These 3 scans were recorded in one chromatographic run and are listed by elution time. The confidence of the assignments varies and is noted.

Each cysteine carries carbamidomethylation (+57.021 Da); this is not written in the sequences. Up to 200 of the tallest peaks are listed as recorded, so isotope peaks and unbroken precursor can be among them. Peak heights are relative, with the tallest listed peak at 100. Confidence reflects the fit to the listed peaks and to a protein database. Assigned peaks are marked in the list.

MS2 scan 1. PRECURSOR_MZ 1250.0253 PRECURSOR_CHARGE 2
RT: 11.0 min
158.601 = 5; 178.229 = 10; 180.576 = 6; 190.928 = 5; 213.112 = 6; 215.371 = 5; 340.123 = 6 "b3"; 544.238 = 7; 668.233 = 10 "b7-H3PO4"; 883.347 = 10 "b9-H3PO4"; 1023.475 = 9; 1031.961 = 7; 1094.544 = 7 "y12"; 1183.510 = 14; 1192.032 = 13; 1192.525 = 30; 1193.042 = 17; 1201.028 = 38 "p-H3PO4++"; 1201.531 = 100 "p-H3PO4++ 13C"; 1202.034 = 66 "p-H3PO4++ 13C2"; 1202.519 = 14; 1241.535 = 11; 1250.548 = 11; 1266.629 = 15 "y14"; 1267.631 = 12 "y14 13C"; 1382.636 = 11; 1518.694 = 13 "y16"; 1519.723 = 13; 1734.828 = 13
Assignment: HSDS[Phospho]GSDSKHDATASSSTTAAATAR
Probability correct: 20%
Could also be: HSDSGS[Phospho]DSKHDATASSSTTAAATAR (20%); HSDSGSDS[Phospho]KHDATASSSTTAAATAR (10%)
Same sequence; the site is what is uncertain.

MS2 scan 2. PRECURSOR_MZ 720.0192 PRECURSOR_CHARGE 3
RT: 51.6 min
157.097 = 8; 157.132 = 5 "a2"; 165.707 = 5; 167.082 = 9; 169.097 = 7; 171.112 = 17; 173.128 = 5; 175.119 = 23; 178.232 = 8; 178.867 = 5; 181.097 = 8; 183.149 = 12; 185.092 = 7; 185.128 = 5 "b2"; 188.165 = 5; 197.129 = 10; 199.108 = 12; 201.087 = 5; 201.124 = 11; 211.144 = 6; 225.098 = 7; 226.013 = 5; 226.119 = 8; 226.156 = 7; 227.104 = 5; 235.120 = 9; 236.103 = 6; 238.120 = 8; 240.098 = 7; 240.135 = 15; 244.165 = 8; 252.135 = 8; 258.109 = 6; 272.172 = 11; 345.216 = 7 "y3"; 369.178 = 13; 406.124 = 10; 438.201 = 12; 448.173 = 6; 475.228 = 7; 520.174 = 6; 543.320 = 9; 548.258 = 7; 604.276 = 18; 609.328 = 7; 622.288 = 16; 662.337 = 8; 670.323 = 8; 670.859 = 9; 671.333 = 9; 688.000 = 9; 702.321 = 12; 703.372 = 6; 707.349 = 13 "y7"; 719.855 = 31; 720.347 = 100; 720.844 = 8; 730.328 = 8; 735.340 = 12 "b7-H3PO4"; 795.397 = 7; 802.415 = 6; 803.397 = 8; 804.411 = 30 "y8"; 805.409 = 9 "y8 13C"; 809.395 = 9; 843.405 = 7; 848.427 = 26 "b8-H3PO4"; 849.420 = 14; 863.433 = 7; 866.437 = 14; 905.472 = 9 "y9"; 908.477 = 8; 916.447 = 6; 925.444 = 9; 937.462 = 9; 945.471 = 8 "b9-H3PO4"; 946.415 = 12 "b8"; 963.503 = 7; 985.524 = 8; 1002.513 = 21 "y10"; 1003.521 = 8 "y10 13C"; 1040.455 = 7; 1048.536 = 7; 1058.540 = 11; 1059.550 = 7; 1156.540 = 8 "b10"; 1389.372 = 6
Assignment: ALEQS[Phospho]HSLPLPTPSSTSPTK
Probability correct: 50%
Could also be: ALEQSHS[Phospho]LPLPTPSSTSPTK (35%)
Same sequence; the site is what is uncertain.

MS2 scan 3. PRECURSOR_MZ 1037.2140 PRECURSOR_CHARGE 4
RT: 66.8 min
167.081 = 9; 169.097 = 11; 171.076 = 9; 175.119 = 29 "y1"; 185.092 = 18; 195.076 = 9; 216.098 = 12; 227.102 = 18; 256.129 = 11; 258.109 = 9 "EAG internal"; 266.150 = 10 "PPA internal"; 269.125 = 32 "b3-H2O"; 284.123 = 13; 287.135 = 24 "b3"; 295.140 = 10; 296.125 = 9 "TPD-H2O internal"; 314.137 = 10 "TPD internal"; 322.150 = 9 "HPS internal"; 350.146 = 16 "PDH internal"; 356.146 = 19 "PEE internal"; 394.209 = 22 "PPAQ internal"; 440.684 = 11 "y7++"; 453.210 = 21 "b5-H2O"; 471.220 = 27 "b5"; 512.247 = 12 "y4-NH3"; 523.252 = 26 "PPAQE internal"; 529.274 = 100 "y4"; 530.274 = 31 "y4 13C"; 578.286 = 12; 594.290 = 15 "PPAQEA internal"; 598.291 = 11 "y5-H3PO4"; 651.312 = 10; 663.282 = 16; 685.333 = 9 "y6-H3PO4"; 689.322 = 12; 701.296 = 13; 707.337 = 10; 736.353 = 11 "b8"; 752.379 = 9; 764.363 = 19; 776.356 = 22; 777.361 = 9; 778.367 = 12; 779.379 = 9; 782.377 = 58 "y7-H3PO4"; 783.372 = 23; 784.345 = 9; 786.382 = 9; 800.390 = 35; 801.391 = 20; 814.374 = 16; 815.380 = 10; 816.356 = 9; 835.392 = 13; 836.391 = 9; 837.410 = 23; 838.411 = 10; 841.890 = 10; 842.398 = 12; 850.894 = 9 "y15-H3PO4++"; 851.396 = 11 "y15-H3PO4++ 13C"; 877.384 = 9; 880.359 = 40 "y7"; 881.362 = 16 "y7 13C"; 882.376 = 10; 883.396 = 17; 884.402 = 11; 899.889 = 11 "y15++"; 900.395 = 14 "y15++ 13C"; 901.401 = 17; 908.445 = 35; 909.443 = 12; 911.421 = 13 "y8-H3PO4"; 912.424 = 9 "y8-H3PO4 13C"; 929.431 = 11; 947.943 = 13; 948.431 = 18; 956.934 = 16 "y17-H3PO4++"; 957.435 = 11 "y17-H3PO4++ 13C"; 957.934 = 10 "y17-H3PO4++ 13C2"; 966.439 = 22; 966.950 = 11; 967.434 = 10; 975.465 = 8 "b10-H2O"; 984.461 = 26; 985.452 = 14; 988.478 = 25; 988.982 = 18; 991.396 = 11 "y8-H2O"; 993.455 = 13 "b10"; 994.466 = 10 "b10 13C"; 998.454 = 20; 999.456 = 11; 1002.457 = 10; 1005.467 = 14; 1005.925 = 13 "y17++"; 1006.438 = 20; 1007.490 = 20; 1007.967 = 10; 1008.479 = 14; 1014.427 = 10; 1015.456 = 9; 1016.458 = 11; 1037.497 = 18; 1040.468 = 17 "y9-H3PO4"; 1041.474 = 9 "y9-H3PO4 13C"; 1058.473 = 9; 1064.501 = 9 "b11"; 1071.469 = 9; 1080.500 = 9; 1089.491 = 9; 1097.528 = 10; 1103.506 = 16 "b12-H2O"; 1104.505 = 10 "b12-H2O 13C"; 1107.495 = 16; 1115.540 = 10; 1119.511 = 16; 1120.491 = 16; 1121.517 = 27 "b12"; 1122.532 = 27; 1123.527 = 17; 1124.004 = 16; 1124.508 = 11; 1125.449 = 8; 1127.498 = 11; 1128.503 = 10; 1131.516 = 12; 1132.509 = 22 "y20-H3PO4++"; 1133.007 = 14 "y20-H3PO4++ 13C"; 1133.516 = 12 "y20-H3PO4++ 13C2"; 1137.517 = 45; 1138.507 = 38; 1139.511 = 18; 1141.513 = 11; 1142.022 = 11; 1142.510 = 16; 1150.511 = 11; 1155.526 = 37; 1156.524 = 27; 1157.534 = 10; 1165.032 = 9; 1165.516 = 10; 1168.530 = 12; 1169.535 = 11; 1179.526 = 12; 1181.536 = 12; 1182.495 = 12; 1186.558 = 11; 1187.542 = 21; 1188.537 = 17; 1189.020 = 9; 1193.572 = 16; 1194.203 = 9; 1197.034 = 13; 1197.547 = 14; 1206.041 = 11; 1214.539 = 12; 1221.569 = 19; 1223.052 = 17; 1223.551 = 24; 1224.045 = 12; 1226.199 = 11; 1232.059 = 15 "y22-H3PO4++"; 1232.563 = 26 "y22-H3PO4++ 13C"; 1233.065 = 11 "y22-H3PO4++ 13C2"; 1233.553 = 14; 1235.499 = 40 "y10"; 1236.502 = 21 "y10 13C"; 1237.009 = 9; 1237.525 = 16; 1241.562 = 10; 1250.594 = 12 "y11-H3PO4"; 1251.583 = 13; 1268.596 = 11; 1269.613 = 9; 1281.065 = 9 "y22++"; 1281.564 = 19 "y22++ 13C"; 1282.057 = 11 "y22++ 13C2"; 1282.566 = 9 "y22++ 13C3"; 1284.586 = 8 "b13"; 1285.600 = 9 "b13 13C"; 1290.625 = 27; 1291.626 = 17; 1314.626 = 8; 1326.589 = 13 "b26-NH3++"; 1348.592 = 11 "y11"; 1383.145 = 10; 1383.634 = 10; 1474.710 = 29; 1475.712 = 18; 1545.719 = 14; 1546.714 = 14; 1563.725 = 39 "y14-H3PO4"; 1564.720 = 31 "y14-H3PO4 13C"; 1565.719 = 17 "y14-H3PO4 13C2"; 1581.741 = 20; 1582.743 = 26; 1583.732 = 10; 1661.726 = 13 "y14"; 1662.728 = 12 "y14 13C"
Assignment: ASQPSPPAQEAGYSTLAQSYTPDHPSELPEEPSS[Phospho]PQER
Probability correct: 85%

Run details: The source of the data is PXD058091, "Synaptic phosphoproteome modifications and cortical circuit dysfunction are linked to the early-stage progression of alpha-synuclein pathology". The biological material was derived from Mus musculus. Conditions of this sample: strain: C57; material: sensorimotor cortex homogenate; treatment: monomeric alpha-synuclein (control); time: 3 months post-injection; extract: phosphopeptide enrichment (PolyMAC). Protease: trypsin. The measurements used Orbitrap Fusion Lumos as the mass spectrometer and HCD for fragmentation.